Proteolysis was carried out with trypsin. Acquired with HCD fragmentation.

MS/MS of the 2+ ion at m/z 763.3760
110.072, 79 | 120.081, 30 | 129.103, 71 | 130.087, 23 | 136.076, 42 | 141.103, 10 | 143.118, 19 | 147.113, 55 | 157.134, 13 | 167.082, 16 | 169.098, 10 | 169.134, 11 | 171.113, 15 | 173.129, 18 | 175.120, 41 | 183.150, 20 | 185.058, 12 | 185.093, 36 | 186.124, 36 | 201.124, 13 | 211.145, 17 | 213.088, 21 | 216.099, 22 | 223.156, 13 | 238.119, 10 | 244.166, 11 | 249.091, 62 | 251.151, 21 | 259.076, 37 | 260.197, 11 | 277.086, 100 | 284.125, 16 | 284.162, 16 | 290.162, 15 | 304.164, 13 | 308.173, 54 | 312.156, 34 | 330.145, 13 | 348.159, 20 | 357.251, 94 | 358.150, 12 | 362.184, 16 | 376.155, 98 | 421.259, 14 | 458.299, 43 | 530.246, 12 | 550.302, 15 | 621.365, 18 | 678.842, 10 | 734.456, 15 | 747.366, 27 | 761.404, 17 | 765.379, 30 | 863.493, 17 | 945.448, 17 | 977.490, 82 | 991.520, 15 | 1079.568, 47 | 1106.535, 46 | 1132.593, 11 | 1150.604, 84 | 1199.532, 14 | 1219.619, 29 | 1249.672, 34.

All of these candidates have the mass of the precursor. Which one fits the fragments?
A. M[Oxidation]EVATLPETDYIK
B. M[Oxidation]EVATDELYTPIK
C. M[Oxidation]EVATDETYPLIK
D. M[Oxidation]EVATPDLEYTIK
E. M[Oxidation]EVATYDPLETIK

Answer: B

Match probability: 0.99
Fragment ions:
* 277.086 = b2
* 376.155 = b3
* 357.251 = y3
* 1150.604 = y10
* 129.103 = y1-18
* 249.091 = a2
* 147.113 = y1
* 1079.568 = y9
* 458.299 = y4
* 136.076 = imm Y
* 259.076 = b2-18
* 1249.672 = y11
* 312.156 = b3-64
* 130.087 = y1-17
* 213.088 = b2-64
* 183.150 = int PI-28
* 348.159 = a3
* 143.118 = int VA-28
* 621.365 = y5
* 211.145 = int PI
* 863.493 = y7
* 171.113 = int VA
* 1132.593 = y10-18
* 260.197 = y2